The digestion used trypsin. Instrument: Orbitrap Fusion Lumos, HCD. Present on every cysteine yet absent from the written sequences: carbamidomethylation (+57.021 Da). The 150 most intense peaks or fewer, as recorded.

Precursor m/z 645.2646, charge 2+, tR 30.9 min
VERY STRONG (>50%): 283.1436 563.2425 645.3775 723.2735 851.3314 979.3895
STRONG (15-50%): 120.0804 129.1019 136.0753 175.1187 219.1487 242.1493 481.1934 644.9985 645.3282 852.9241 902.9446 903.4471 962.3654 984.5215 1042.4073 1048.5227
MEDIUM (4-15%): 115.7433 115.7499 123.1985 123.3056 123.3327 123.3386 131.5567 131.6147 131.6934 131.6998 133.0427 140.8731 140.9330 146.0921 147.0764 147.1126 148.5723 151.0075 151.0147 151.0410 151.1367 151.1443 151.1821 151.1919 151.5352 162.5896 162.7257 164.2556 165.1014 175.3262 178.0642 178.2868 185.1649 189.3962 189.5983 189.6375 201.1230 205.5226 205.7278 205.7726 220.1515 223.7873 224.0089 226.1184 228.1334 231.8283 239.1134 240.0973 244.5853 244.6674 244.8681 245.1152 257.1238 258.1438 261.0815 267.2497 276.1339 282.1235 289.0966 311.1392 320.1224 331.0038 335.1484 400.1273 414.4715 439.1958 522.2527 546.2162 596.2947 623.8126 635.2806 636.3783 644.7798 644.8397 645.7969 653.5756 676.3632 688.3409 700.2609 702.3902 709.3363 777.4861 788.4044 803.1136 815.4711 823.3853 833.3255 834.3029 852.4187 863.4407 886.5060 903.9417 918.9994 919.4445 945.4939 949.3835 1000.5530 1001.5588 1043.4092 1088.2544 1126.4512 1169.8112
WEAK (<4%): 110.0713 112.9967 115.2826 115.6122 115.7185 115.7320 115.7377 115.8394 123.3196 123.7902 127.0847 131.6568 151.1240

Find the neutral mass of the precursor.
Take the m/z, subtract 1.00728, multiply what remains by 2, and you get 1288.515 Da.

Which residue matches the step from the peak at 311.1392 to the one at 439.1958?
The spacing of 128.0566 matches glutamine (Q), whose residue mass is 128.0586.

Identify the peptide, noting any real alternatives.
YFQQCPMCR
Match probability: 99%

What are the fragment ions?
175.1187 y(1)+; 335.1484 y(2)+; 563.2425 y(4)+; 282.1235 y(4)++; 723.2735 y(5)+; 851.3314 y(6)+; 979.3895 y(7)+; 1126.4512 y(8)+; 311.1392 b(2)+; 439.1958 b(3)+; 546.2162 y(4)-NH3+; 834.3029 y(6)-NH3+; 962.3654 y(7)-NH3+; 283.1436 a(2)+; 257.1238 int. QQ; 276.1339 int. FQ; 289.0966 int. QC; 120.0804 imm(F); 133.0427 imm(C(cam)); 136.0753 imm(Y)